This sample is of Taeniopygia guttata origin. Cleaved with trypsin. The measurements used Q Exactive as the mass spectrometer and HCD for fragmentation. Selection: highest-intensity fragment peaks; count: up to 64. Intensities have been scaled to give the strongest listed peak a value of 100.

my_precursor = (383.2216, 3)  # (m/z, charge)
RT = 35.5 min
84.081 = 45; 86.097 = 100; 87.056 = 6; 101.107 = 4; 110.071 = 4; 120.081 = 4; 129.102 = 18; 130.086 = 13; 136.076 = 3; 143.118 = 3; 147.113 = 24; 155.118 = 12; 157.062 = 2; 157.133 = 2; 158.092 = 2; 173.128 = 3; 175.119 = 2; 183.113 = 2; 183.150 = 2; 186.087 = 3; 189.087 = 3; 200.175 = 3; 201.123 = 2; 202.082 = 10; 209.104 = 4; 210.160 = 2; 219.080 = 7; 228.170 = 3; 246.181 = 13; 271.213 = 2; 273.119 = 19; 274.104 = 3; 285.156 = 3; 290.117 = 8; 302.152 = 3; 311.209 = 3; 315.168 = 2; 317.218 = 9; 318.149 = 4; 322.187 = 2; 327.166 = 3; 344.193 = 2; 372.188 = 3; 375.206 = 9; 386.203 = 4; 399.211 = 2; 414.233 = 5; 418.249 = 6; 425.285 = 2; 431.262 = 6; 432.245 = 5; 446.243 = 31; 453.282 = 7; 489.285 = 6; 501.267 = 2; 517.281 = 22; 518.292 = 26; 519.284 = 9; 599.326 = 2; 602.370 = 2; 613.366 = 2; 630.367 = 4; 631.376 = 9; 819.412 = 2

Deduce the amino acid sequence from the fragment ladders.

The 3+ precursor at m/z 383.2216 corresponds to a neutral mass of 1146.643 Da.

y series, read from the C-terminus, starting from water plus a proton (19.018):
y1 147.113: +128.095 = K
y2 246.181: +99.068 = V
y3 317.218: +71.037 = A
y4 431.262: +114.044 = N
y5 518.292: +87.030 = S
y6 631.376: +113.084 = L/I
From the end of the y ladder to the whole peptide (MH+): 516.27 = unidentified residues

Here is the b series, read from the N-terminus and starting from a proton (1.007):
b2 228.170: +227.163 = a gap, perhaps K + V
b3 375.206: +147.036 = M(+15.99)
b4 446.243: +71.037 = A
b5 517.281: +71.038 = A
b6 630.367: +113.086 = L/I

The steps fix [gap 227.163]M[Oxidation]AALSNAVK, where a mass stands for residues that they leave open. Any L could be I.

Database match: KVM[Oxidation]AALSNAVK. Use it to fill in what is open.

The gap of 227.163 is KV, calculated 227.163.
Total: 1146.643 Da calculated, 1146.643 Da from the precursor.

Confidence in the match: high
Identified fragments: 84.08: immonium K-NH3, 86.10: immonium L/I, 87.06: immonium N, 101.11: a1, 129.10: y1-H2O, 130.09: y1-NH3, 147.11: y1, 158.09: NA-CO internal, 173.13: LS-CO internal, 183.11: LS-H2O internal, 186.09: NA internal, 200.18: a2, 201.12: LS internal, 202.08: SN internal, 210.16: b2-H2O, 219.08: M[Oxidation]A internal, 228.17: b2, 246.18: y2, 273.12: SNA internal, 285.16: NAV internal, 290.12: M[Oxidation]AA internal, 311.21: b3-CH4SO, 315.17: LSN internal, 317.22: y3, 318.15: VM[Oxidation]A internal, 372.19: SNAV internal, 375.21: b3, 386.20: ALSN internal, 414.23: y4-NH3, 418.25: a4, 431.26: y4, 446.24: b4, 453.28: b5-CH4SO, 489.29: a5, 517.28: b5, 518.29: y5, 602.37: a6, 613.37: y6-H2O, 630.37: b6, 631.38: y6